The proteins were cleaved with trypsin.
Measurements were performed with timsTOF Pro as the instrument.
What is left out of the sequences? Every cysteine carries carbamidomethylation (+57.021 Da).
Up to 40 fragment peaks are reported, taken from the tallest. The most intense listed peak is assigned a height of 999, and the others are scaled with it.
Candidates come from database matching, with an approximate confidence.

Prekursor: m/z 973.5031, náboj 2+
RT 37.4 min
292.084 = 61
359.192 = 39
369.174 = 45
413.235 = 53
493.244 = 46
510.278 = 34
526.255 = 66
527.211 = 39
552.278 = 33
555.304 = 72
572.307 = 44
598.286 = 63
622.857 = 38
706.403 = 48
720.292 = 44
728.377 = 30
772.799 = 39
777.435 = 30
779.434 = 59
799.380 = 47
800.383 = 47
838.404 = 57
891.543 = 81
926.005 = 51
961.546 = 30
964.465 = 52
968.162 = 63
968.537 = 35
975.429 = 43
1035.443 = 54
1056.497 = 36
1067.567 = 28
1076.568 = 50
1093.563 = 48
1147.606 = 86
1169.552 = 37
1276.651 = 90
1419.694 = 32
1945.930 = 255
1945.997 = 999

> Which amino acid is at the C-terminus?
R, arginine.

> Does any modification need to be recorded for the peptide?
The answer is no.

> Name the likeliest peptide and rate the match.
AAGELLDEADAIAPVPTHR
Reliability: 99%

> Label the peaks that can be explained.
m/z 493.244: y4-NH3
m/z 510.278: y4
m/z 555.304: b6
m/z 706.403: y6
m/z 777.435: y7
m/z 799.380: b8
m/z 800.383: b8 13C
m/z 961.546: y9
m/z 1056.497: b11
m/z 1076.568: y10
m/z 1147.606: y11
m/z 1169.552: b12
m/z 1276.651: y12

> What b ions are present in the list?
b6, b8, b11 and b12.

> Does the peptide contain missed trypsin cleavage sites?
No site was missed.

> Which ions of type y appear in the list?
y4, y6, y7, y9, y10, y11 and y12.